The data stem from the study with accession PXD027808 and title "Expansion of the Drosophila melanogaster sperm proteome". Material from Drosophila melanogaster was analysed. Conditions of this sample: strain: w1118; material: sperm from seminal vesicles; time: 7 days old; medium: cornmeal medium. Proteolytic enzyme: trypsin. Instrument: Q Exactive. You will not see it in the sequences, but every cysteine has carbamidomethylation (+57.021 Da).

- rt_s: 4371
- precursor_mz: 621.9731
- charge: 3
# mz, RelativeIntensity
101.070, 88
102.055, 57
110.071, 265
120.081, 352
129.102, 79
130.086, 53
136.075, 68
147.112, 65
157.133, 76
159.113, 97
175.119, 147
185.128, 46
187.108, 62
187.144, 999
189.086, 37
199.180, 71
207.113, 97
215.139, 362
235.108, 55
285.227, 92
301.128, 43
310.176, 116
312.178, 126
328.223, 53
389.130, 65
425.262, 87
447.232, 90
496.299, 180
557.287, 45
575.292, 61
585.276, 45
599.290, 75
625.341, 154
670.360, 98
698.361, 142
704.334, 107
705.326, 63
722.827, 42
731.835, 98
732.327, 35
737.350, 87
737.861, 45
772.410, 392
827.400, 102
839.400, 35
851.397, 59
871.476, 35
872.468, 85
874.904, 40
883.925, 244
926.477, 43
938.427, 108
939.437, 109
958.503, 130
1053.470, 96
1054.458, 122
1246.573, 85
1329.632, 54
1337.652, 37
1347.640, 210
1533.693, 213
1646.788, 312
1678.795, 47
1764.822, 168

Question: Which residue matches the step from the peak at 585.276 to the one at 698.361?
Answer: Observed 113.085, residue mass 113.084, matched to leucine or isoleucine (L/I).

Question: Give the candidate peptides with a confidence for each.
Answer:
1. VSGFHGIIDSFEQHYK: secure, 99%

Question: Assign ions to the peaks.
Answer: 120.081 is imm(F), 110.071 is imm(H), 1764.822 is y(15), 698.361 is b(7), 310.176 is y(2), 939.437 is y(7) M+1, 938.427 is y(7), 704.334 is y(5), 159.113 is a(2), 1053.470 is y(8), 447.232 is y(3), 101.070 is imm(Q), 737.350 is y(12)(2+), 129.102 is y(1)-H2O, 136.075 is imm(Y), 147.112 is y(1), 187.108 is b(2), 575.292 is y(4), 851.397 is y(6), 102.055 is imm(E), 130.086 is y(1)-NH3, 585.276 is b(6), 926.477 is b(9), 839.400 is y(14)(2+)
Further peaks fit a co-eluting peptide: TLLADTGDDSVFEALHR, charge 3, m/z 620.64; its peaks: 175.119 is y(1), 215.139 is b(2), 312.178 is y(2), 328.223 is b(3), 425.262 is y(3), 496.299 is y(4), 625.341 is y(5), 772.410 is y(6), 871.476 is y(7), 958.503 is y(8)